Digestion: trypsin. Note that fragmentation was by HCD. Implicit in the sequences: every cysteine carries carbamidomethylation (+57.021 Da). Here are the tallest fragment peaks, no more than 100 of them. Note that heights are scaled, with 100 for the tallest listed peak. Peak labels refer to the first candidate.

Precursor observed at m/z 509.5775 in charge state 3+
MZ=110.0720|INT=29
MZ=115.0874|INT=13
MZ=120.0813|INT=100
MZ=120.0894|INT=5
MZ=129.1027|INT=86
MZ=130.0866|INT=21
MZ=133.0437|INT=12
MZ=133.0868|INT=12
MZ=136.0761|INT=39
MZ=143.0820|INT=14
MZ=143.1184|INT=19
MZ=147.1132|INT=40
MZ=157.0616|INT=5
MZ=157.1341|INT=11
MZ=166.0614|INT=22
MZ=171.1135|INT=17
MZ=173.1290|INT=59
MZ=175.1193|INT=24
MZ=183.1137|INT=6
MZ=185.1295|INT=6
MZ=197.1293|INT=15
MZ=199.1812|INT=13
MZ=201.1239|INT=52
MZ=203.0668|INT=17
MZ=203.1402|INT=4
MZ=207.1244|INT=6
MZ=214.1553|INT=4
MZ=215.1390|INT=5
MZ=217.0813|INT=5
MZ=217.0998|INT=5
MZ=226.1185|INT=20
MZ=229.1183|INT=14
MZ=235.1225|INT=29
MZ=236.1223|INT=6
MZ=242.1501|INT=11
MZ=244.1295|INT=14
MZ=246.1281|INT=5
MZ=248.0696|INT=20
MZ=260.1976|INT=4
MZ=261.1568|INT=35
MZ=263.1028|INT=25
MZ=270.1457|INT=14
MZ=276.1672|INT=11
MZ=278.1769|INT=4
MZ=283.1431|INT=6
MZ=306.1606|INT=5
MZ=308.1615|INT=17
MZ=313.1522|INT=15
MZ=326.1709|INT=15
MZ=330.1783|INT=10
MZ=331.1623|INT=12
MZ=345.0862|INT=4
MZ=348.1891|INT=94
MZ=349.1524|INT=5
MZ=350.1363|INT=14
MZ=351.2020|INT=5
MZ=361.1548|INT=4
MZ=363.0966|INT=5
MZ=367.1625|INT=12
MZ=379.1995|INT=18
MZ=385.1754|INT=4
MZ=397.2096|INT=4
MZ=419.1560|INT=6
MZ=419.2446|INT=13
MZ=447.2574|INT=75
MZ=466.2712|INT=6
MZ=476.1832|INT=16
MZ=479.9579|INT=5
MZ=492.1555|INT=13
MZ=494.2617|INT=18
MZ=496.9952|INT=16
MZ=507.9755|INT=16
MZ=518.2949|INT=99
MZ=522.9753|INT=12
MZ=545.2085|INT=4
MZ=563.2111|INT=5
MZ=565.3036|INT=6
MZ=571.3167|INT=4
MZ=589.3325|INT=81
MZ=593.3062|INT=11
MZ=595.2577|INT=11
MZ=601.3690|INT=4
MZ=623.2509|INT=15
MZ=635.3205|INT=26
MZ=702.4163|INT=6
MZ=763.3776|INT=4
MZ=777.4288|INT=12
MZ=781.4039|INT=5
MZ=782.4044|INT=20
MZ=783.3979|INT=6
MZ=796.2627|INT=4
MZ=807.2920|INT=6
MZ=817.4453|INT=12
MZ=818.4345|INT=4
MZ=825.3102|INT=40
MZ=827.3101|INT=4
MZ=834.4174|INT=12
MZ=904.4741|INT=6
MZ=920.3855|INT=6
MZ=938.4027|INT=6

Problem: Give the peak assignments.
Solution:
- y(1), 147.1132
- y(2), 261.1568
- y(3), 348.1891
- y(4), 447.2574
- y(5), 518.2949
- y(6), 589.3325
- y(7), 702.4163
- y(8), 817.4453
- y(9), 904.4741
- b(2), 263.1028
- b(3), 350.1363
- b(5), 623.2509
- b(7), 825.3102
- b(8), 938.4027
- y(1)-18, 129.1027
- y(1)-17, 130.0866
- y(2)-17, 244.1295
- y(3)-18, 330.1783
- y(3)-17, 331.1623
- y(6)-18, 571.3167
- b(4)-18, 492.1555
- b(8)-18, 920.3855
- a(5), 595.2577
- int AA-28, 115.0874
- int AA, 143.0820
- int AV-28, 143.1184
- int LA-28, 157.1341
- int AV, 171.1135
- int LS-28, 173.1290
- int LS-18, 183.1137
- int LA, 185.1295
- int LS, 201.1239
- int DS, 203.0668
- int DL, 229.1183
- int AAV, 242.1501
- int SC, 248.0696
- int DSC-18, 345.0862
- int SCL, 361.1548
- int DSC, 363.0966
- int DSCL, 476.1832
- imm(F), 120.0813
- imm(C(cam)), 133.0437

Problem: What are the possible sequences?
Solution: {"FDSCLSDLAAVSNK": 0.99}

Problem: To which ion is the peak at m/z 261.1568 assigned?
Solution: The annotation at m/z 261.1568 is y(2), which stands for the last 2 residues (NK), charge 1+.

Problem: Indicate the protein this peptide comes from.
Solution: Conserved oligomeric Golgi complex subunit 4 (COG4, Q9H9E3), residues 586 to 599.